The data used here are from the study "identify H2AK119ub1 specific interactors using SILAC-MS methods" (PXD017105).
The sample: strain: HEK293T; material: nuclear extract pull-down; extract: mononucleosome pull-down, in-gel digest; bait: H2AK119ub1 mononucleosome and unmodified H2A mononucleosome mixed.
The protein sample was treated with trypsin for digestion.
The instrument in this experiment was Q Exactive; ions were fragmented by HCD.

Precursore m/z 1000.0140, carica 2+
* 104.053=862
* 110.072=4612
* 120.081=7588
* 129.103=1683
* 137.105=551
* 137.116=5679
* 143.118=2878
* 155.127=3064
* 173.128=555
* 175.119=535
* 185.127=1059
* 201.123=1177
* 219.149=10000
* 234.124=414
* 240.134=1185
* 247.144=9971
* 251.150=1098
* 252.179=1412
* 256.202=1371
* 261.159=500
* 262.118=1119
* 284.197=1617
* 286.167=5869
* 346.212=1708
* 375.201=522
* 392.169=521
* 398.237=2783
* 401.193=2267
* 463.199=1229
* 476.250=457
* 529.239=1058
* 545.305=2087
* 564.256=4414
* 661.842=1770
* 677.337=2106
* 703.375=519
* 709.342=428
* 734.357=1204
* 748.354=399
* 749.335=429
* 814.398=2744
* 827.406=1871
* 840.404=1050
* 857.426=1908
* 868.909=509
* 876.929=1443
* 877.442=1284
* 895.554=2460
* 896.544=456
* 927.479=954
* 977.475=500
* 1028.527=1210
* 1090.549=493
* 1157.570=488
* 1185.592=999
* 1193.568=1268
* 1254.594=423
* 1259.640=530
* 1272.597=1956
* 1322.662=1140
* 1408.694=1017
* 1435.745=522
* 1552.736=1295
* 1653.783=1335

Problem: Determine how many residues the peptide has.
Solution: It contains 17 residues.

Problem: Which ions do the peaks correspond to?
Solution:
y1 +K(+8.01) 155.127
y2 +M 286.167
y3 +D 401.193
y4 +Y 564.256
y5 +I 677.337
y6 +H 814.398
y7 +I 927.479
y8 +T 1028.527
y9 +E 1157.570
y10 +D 1272.597
y11 +K(+8.01) 1408.694
y13 +GS 1552.736
y14 +T 1653.783
y14++ 827.406
y15++ +V 876.929
b2 +FV 247.144
b3 +V 346.212
b12 1322.662
b12++ 661.842
b13 +I 1435.745
b15++ +YD 857.426
y1-H2O 137.116
y10-H2O 1254.594
a2 219.149
int. VT-CO 173.128
int. VT 201.123
int. IH 251.150
int. HIYD 529.239
imm(M) 104.053
imm(H) 110.072
imm(F) 120.081

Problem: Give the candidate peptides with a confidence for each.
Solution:
1. FVVTGSK(+8.01)DETIHIYDMK(+8.01) | 99%

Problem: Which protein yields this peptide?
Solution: p21-activated protein kinase-interacting protein 1 (PAK1IP1, Q9NWT1), residues 54 to 70.